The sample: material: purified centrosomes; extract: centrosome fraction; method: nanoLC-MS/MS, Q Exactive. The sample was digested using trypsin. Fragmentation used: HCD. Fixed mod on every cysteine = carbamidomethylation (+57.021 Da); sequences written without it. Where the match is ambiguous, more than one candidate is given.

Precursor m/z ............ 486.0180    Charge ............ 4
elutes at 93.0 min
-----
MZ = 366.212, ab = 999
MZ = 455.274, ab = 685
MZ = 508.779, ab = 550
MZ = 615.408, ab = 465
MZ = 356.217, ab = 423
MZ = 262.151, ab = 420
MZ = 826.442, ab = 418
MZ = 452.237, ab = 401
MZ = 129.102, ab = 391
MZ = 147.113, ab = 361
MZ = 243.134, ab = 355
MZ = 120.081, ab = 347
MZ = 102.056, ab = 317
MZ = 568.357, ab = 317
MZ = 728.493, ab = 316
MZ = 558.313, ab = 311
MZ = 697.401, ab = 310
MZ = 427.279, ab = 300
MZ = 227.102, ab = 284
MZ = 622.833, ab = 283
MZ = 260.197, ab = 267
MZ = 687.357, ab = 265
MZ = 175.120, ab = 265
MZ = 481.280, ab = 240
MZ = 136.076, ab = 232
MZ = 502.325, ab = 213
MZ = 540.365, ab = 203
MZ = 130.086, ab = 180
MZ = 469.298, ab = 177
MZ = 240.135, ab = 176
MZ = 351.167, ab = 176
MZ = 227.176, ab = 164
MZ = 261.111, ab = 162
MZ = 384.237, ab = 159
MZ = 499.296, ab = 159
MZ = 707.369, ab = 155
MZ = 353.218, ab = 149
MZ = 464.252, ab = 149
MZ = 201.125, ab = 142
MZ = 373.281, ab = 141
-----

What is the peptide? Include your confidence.
  RVQALEEVLGDLRAESR (prob. 99%)

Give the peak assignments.
175.12  y1
262.15  y2
366.21  y6++
452.24  y8++
508.78  y9++
558.31  y10++
622.83  y11++
687.36  y12++
384.24  b3
455.27  b4
568.36  b5
697.40  b6
826.44  b7
120.08  b2-NH3++
427.28  a4
540.37  a5
243.13  internal-LE
102.06  imm E

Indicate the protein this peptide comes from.
Centrosome-associated protein CEP250 (CEP250, Q9BV73), residues 1881 to 1897.

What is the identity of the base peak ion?
m/z 366.212 represents y6++, namely the last 6 residues (LRAESR), charge 2+.

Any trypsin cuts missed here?
2 missed: after R1 and R13.